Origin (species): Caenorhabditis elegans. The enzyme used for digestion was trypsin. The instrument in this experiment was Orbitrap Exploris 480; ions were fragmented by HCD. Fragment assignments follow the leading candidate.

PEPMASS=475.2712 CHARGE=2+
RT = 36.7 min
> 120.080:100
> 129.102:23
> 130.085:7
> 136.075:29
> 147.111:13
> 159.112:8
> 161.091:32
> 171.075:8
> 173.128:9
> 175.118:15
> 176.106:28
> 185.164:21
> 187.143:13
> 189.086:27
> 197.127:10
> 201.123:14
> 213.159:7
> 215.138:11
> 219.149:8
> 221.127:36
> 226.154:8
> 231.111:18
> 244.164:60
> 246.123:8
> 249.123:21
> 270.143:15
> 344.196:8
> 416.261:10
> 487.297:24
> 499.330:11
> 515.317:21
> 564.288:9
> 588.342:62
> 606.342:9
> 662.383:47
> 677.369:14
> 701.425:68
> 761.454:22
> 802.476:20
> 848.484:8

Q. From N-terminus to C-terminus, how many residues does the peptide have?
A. Its length is 9 residues.

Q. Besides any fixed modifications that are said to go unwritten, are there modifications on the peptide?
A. No.

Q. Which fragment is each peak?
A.
mz,ion
147.111,y1 +K
244.164,y2 +P
515.317,y5 +GTL
662.383,y6 +F
761.454,y7 +V
848.484,y8 +S
189.086,b2 +TS
129.102,y1-H2O
130.085,y1-NH3
226.154,y2-H2O
171.075,b2-H2O
270.143,b3-H2O
161.091,a2
187.143,TL-CO internal
197.127,TL-H2O internal
215.138,TL internal
120.080,imm. F

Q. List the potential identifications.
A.
#1 TSVFGTLPK - 0.99

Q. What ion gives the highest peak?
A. The peak at m/z 120.080 is the ion imm. F, which here means the immonium ion of phenylalanine.

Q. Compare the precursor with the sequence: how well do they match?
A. m/z calculated: 475.2713. Resulting error: -0.2 ppm.

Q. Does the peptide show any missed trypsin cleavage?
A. None were missed.